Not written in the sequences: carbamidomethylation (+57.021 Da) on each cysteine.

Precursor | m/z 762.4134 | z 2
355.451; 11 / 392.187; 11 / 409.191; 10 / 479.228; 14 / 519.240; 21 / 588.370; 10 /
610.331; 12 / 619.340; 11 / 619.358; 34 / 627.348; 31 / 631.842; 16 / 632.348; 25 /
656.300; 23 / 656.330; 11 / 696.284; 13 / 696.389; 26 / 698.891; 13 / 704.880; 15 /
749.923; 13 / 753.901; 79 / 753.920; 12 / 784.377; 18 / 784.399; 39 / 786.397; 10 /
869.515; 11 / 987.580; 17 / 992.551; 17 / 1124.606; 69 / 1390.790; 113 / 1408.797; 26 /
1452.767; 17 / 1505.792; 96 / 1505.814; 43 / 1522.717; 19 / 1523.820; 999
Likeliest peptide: AGSALNLIKHQ[Deamidated]EKN (prob. 0.50); AGSALNLIKHQEKN[Deamidated] (prob. 0.45)
Precursor neutral mass: 1522.812 Da
Identified fragments (best match): y_4 = 519.240 | b_7-17 = 610.331 | y_10^2+ = 619.340 | b_7 = 627.348 | b_12^2+ = 632.348 | y_5 = 656.300 | b_13^2+ = 696.389 | prec-17^2+ = 753.901 | y_6 = 784.399 | b_10-18 = 987.580 | y_8-18 = 992.551 | y_9 = 1124.606 | y_13 = 1452.767 | prec = 1523.820

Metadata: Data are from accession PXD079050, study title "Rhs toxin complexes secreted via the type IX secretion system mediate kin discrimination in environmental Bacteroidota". In terms of species, the sample is from Chryseobacterium nematophagum. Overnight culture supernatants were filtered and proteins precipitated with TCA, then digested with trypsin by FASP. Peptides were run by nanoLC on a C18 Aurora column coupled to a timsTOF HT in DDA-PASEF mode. Sample conditions: material: culture supernatant (secreted proteins); genotype: wild type; time: overnight culture; extract: TCA precipitation. Enzyme used for proteolysis: trypsin. The spectra were recorded on timsTOF HT.